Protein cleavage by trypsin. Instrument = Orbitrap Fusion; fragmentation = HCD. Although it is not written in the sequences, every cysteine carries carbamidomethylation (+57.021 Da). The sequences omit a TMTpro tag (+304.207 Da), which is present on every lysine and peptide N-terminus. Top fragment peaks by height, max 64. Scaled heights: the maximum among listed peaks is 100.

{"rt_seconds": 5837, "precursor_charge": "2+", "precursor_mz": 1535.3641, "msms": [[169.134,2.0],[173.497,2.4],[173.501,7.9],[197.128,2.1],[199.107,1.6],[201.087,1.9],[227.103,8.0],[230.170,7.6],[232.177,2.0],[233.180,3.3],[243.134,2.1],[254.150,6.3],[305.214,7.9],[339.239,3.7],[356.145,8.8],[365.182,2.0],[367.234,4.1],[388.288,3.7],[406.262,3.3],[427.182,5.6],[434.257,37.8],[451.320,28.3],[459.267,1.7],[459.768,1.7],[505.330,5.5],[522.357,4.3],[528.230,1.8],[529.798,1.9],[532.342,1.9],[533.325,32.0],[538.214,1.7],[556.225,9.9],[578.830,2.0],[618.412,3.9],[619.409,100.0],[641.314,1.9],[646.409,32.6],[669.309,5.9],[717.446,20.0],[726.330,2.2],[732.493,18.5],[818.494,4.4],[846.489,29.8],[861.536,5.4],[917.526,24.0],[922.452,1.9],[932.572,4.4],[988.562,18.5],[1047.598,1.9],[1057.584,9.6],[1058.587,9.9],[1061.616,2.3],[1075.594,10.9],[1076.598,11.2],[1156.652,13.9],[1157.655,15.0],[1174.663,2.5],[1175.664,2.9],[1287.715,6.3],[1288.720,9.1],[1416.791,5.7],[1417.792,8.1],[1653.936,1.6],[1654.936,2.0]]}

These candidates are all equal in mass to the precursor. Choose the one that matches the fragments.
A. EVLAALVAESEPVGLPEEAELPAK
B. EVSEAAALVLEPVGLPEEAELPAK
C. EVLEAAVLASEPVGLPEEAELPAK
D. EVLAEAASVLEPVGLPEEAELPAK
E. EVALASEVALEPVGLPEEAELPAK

Chosen: D (EVLAEAASVLEPVGLPEEAELPAK).

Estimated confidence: near certain
Peak labels:
y3	619.409
b1	434.257
b3	646.409
b2	533.325
b5	846.489
y1	451.320
b6	917.526
b4	717.446
y4	732.493
b7	988.562
b9-H2O iso1	1157.655
b9-H2O	1156.652
b8 iso1	1076.598
b8	1075.594
internal-PEEAE	556.225
b8-H2O iso1	1058.587
b8-H2O	1057.584
y9 iso1	1288.720
internal-PEE	356.145
b11 iso1	1417.792
internal-EP	227.103
whole tag	305.214
internal-PVG	254.150
y9	1287.715
internal-PEEAEL	669.309
b11	1416.791
internal-PEEA	427.182
a2	505.330
y5	861.536
y6	932.572
a5	818.494
y2	522.357
internal-PVGL	367.234
a3	618.412
a1	406.262
b9 iso1	1175.664
b9	1174.663
y7	1061.616
internal-PV	197.128
internal-LE	243.134
y13 iso1	1654.936
internal-PV-CO	169.134
internal-AE	201.087
a8	1047.598
internal-EP-CO	199.107
y13	1653.936